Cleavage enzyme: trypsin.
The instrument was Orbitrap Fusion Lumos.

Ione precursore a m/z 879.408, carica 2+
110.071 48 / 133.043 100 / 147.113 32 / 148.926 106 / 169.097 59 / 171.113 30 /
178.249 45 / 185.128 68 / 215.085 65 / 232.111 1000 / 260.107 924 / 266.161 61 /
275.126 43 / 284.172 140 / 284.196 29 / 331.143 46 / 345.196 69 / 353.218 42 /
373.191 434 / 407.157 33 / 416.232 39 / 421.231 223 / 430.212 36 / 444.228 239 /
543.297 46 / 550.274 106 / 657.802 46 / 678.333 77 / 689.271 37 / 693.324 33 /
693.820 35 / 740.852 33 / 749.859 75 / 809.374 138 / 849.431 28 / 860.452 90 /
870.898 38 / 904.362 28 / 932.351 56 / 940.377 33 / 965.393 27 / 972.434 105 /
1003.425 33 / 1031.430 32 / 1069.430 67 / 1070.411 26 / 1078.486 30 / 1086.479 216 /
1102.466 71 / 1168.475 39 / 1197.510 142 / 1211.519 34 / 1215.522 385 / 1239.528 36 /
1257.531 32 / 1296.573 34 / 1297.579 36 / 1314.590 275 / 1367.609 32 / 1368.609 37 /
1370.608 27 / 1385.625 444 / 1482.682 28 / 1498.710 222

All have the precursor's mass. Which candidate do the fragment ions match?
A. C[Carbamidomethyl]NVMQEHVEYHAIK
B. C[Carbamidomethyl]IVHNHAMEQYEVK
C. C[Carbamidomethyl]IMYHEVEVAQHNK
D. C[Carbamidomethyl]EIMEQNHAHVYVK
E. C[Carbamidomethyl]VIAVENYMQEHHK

Pick E, C[Carbamidomethyl]VIAVENYMQEHHK.

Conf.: 0.99
Peak identities:
110.071  imm H
133.043  a1
147.113  y1
171.113  internal AV
185.128  internal IA
232.111  a2
260.107  b2
266.161  y2-18
275.126  internal HH
284.172  y2
284.196  internal VIA
345.196  a3
373.191  b3
407.157  internal ENY
416.232  a4
421.231  y3
444.228  b4
543.297  b5
550.274  y4
657.802  y10^2+
678.333  y5
693.324  y11^2+
693.820  y11^2+ isotope
740.852  y12-18^2+
749.859  y12^2+
809.374  y6
870.898  prec-17^2+
972.434  y7
1086.479  y8
1197.510  y9-18
1215.522  y9
1296.573  y10-18
1297.579  y10-18 isotope
1314.590  y10
1367.609  y11-18
1368.609  y11-17
1385.625  y11
1498.710  y12